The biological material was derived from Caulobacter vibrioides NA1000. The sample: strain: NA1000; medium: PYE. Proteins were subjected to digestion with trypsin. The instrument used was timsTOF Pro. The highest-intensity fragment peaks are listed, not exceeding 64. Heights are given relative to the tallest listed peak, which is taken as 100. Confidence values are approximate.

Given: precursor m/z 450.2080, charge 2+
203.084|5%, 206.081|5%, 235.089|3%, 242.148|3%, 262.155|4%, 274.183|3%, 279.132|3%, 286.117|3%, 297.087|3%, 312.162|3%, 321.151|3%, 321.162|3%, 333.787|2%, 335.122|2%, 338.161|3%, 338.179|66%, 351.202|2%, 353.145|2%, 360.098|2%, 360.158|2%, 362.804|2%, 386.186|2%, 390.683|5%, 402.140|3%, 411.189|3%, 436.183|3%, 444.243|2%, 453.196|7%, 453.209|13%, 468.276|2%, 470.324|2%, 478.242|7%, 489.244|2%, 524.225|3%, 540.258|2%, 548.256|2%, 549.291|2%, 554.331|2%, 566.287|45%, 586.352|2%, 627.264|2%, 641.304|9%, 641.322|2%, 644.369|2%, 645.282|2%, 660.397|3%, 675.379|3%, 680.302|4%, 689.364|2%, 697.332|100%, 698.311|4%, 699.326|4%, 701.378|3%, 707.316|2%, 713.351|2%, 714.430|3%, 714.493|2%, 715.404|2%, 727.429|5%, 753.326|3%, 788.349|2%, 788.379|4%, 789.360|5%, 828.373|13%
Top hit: AMMLDYR (0.99)
Chemical formula: C38H62N10O11S2; Calculated monoisotopic mass: 898.4041 Da; Source protein: Branched-chain-amino-acid aminotransferase (ilvE, A0A0H3CB77); Protein's organism: Caulobacter vibrioides; Termini: one end was not made by the enzyme; Order taken from the database: Y6-R7
Identified fragments:
203.084|5% [b2], 206.081|5% [unassigned], 235.089|3% [unassigned], 242.148|3% [unassigned], 262.155|4% [unassigned], 274.183|3% [unassigned], 279.132|3% [unassigned], 286.117|3% [unassigned], 297.087|3% [unassigned], 312.162|3% [unassigned], 321.151|3% [y2-NH3], 321.162|3% [unassigned], 333.787|2% [unassigned], 335.122|2% [unassigned], 338.161|3% [unassigned], 338.179|66% [y2], 351.202|2% [unassigned], 353.145|2% [unassigned], 360.098|2% [unassigned], 360.158|2% [internal MLD], 362.804|2% [unassigned], 386.186|2% [unassigned], 390.683|5% [unassigned], 402.140|3% [unassigned], 411.189|3% [unassigned], 436.183|3% [y3-NH3], 444.243|2% [unassigned], 453.196|7% [unassigned], 453.209|13% [y3], 468.276|2% [unassigned], 470.324|2% [unassigned], 478.242|7% [unassigned], 489.244|2% [unassigned], 524.225|3% [unassigned], 540.258|2% [unassigned], 548.256|2% [unassigned], 549.291|2% [unassigned], 554.331|2% [unassigned], 566.287|45% [y4], 586.352|2% [unassigned], 627.264|2% [unassigned], 641.304|9% [unassigned], 641.322|2% [unassigned], 644.369|2% [unassigned], 645.282|2% [unassigned], 660.397|3% [unassigned], 675.379|3% [unassigned], 680.302|4% [y5-NH3], 689.364|2% [unassigned], 697.332|100% [y5], 698.311|4% [unassigned], 699.326|4% [unassigned], 701.378|3% [unassigned], 707.316|2% [unassigned], 713.351|2% [unassigned], 714.430|3% [unassigned], 714.493|2% [unassigned], 715.404|2% [unassigned], 727.429|5% [unassigned], 753.326|3% [unassigned], 788.349|2% [unassigned], 788.379|4% [unassigned], 789.360|5% [unassigned], 828.373|13% [y6]